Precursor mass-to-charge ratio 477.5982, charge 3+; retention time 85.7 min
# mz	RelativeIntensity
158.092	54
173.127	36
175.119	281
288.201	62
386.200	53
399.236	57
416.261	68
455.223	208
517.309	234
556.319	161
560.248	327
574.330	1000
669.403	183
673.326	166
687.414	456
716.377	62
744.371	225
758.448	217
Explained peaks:
ion	m/z
y1-NH3	158.092
y1	175.119
y2	288.201
b3	386.200
y3-NH3	399.236
y3	416.261
y4	517.309
y5-H2O	556.319
b4	560.248
y5	574.330
y6-H2O	669.403
b5	673.326
y6	687.414
a6	716.377
b6	744.371
y7	758.448
Candidate sequences:
* KEQC[+71.0371]LALGTQLR	probable, 90%
Calculated mass: 1429.7711 Da
Mass error: +1.1 ppm
Backbone bonds with an ion: 9 of 11

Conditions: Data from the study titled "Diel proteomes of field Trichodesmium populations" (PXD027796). Sample conditions: organism: Trichodesmium; material: colonies of mixed morphology; setting: open ocean surface, subtropical Atlantic; extract: SDS protein extract, tryptic digest. The digestion used trypsin. Instrument: Q Exactive HF.